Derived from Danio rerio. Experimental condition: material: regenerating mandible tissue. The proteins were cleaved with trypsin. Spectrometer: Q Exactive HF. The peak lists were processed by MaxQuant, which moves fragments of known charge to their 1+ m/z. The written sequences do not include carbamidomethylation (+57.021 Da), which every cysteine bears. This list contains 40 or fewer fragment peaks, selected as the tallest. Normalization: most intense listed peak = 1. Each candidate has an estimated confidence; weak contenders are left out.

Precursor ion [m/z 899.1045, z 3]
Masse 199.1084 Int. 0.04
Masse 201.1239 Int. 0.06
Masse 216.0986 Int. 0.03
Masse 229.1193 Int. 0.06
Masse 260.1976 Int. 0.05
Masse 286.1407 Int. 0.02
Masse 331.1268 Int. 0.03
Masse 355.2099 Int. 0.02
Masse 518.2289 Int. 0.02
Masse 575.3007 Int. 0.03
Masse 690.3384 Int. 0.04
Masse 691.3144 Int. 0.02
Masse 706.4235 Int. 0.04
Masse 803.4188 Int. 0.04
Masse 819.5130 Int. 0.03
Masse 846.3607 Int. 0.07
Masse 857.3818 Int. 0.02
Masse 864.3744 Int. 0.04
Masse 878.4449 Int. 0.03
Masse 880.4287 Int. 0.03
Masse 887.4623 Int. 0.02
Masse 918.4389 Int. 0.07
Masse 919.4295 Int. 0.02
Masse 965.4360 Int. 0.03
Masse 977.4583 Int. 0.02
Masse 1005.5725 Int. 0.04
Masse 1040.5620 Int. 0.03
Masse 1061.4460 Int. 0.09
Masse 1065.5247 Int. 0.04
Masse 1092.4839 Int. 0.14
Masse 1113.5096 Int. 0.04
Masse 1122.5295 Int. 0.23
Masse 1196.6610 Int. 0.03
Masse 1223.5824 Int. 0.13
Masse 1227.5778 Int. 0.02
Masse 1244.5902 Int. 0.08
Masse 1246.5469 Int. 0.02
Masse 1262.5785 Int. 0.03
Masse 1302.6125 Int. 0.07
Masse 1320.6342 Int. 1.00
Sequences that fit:
- TNDATM[+15.9949]TILDIGLPTGFDIDEADLK [secure]
PTMs: oxidation on M6; Theoretical neutral mass: 2694.2946 Da; Backbone bonds with an ion: 15 of 24; Organism: Danio rerio; Observed mass: 2694.292 Da
Fragment annotation: 199.1084 [int. PT]; 201.1239 [int. LD-CO]; 216.0986 [b2]; 229.1193 [int. LD]; 260.1976 [y2]; 286.1407 [int. DIG]; 331.1268 [b3]; 518.2289 [int. PTGFD]; 575.3007 [y5]; 690.3384 [y6]; 803.4188 [y7]; 846.3607 [b8-H2O]; 864.3744 [b8]; 918.4389 [y8]; 977.4583 [b9]; 1065.5247 [y9]; 1092.4839 [b10]; 1122.5295 [y10]; 1223.5824 [y11]; 1244.5902 [b12-H2O]; 1262.5785 [b12]; 1302.6125 [y12-H2O]; 1320.6342 [y12]